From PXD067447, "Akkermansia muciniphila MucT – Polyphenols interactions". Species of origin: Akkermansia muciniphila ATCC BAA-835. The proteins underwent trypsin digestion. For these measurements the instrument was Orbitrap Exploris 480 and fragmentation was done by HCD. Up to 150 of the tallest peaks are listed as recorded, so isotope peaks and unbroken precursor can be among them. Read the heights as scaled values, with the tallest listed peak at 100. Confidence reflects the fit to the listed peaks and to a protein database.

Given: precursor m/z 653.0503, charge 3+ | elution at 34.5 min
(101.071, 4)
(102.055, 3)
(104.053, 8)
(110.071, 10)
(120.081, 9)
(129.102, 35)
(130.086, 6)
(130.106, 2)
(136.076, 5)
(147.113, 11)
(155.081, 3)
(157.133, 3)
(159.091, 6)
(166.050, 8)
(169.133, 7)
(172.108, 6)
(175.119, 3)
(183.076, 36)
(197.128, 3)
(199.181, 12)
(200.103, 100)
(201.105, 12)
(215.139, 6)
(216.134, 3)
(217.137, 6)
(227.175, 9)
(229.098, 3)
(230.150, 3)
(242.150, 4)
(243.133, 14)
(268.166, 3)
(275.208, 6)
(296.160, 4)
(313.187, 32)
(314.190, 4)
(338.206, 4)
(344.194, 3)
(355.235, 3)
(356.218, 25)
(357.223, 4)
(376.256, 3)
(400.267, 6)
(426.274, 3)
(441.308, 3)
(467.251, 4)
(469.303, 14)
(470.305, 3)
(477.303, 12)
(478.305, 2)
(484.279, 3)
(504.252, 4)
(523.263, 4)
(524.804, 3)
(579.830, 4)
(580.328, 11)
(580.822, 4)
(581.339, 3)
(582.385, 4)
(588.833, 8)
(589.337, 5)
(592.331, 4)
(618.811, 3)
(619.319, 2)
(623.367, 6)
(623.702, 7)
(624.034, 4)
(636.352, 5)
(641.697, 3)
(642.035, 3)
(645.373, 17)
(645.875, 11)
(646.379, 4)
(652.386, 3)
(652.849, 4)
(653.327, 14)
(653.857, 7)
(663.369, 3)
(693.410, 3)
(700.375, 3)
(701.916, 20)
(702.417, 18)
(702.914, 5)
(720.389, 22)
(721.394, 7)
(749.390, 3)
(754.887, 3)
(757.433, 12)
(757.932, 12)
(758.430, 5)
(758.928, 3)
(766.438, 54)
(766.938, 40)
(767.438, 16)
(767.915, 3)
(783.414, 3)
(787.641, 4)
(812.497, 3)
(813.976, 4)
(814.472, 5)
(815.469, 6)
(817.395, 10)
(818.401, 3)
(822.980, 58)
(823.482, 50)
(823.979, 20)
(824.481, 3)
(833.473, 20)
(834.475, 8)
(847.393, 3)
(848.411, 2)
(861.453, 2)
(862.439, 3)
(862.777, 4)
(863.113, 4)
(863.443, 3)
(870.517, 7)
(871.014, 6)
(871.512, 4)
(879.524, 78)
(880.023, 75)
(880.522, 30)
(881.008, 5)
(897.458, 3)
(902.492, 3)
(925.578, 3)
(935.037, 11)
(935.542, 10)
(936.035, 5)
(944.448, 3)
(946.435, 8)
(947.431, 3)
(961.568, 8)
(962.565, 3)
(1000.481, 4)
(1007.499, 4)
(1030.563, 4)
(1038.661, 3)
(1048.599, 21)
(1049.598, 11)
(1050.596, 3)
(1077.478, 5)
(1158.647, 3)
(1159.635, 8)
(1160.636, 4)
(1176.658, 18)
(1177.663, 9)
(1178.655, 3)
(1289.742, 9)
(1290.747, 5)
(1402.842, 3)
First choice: AQLIELIQSKLGADTTKK (99%)
Calculated monoisotopic mass: 1956.1255 Da; Precursor error: +1.8 ppm; Share of listed intensity explained: 80%; Observed mass: 1956.129 Da; Order taken from the database: A1-Q2
Annotated peaks: {"101.071": "imm Q", "102.055": "imm E", "129.102": "y1-H2O", "130.086": "y1-NH3", "130.106": "y1-H2O M+1", "147.113": "y1", "172.108": "a2", "183.076": "b2-NH3", "199.181": "int LI-CO", "200.103": "b2", "201.105": "b2 M+1", "215.139": "int IE-CO", "216.134": "int SK", "227.175": "int LI", "230.150": "y4-H2O 2+", "242.150": "int QL", "243.133": "int IE", "275.208": "y2", "296.160": "b3-NH3", "313.187": "b3", "314.190": "b3 M+1", "338.206": "int LIE-H2O", "344.194": "int QSK", "355.235": "int QLI", "356.218": "int LIE", "357.223": "int LIE M+1", "376.256": "y3", "426.274": "b4", "469.303": "int LIEL", "470.305": "int LIEL M+1", "477.303": "y4", "478.305": "y4 M+1", "484.279": "int QLIE", "524.804": "y10 2+", "579.830": "y11-H2O 2+", "588.833": "y11 2+", "589.337": "y11 2+ M+1", "592.331": "y5", "645.373": "y12 2+", "645.875": "y12 2+ M+1", "646.379": "y12 2+ M+2", "663.369": "y6", "693.410": "y13-NH3 2+", "701.916": "y13 2+", "702.417": "y13 2+ M+1", "702.914": "y13 2+ M+2", "720.389": "y7", "721.394": "y7 M+1", "757.433": "y14-H2O 2+", "757.932": "y14-H2O 2+ M+1", "758.430": "y14-H2O 2+ M+2", "758.928": "y14-H2O 2+ M+3", "766.438": "y14 2+", "766.938": "y14 2+ M+1", "767.438": "y14 2+ M+2", "813.976": "y15-H2O 2+", "814.472": "y15-NH3 2+", "815.469": "y8-H2O", "822.980": "y15 2+", "823.482": "y15 2+ M+1", "823.979": "y15 2+ M+2", "824.481": "y15 2+ M+3", "833.473": "y8", "834.475": "y8 M+1", "870.517": "y16-H2O 2+", "871.014": "y16-H2O 2+ M+1", "871.512": "y16-H2O 2+ M+2", "879.524": "y16 2+", "880.023": "y16 2+ M+1", "880.522": "y16 2+ M+2", "935.037": "y17-NH3 2+", "935.542": "y17-NH3 2+ M+1", "936.035": "y17-NH3 2+ M+2", "961.568": "y9", "962.565": "y9 M+1", "1048.599": "y10", "1049.598": "y10 M+1", "1050.596": "y10 M+2", "1158.647": "y11-H2O", "1159.635": "y11-NH3", "1160.636": "y11-NH3 M+1", "1176.658": "y11", "1177.663": "y11 M+1", "1289.742": "y12", "1290.747": "y12 M+1"}